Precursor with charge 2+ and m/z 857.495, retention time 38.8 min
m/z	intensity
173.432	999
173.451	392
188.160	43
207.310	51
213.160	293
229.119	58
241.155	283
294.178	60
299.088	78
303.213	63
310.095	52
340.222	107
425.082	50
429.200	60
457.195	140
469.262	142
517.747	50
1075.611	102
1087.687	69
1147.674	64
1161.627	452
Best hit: [Delta:H(2)C(2)]-TLVEVAPVYLNALTGK (40%)
Precursor neutral mass: 1712.975 Da
Fragment matches: a2 (213.160) | b2 (241.155) | b3 (340.222) | b4 (469.262) | y10 (1075.611)

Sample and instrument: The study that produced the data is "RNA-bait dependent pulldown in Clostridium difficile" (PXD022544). Species of origin: Clostridioides difficile 630. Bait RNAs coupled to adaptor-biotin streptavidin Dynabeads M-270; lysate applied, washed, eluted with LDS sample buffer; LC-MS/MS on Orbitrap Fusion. Conditions of this sample: strain: 630; material: cell lysate; extract: RNA-bait pull-down eluate (streptavidin beads). Enzyme: trypsin. Fragmentation: HCD; instrument: Orbitrap Fusion.